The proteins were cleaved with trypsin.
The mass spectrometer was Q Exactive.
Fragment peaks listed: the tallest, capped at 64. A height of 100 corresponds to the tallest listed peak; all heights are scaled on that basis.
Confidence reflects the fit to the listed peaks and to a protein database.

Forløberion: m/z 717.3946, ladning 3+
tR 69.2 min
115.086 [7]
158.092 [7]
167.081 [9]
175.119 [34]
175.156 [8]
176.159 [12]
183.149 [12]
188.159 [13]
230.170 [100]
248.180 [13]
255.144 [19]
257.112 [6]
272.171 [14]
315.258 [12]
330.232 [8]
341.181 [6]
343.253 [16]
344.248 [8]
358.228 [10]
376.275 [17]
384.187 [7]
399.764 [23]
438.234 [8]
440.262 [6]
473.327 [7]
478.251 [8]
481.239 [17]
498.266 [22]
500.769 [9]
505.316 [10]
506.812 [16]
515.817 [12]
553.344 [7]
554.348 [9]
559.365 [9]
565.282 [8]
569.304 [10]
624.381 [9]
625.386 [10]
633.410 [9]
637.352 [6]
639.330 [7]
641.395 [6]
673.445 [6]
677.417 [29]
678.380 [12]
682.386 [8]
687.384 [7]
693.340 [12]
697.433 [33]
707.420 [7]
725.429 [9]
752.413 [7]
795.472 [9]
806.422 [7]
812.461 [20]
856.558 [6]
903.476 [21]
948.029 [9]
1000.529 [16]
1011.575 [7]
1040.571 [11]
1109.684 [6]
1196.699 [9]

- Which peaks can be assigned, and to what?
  {"y1-NH3": 158.092, "y1": 175.119, "whole tag": 230.170, "y2-NH3": 255.144, "y2": 272.171, "a1": 330.232, "b1": 358.228, "b3-H3PO4 2+": 399.764, "b5-H3PO4 2+": 506.812, "b8-H3PO4 2+": 678.380, "y6": 697.433, "y7": 812.461, "y9": 1040.571}

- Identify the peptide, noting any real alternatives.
  [TMT6plex]-QK[TMT6plex]T[Phospho]VDIDDAQILPR 99%

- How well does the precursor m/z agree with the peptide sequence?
  m/z (calc) = 717.3923; error = +3.2 ppm.

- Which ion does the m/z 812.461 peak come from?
  m/z 812.461 is y7: the last 7 residues (DAQILPR), charge 1+.

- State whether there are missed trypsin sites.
  The sequence shows 1: after K2.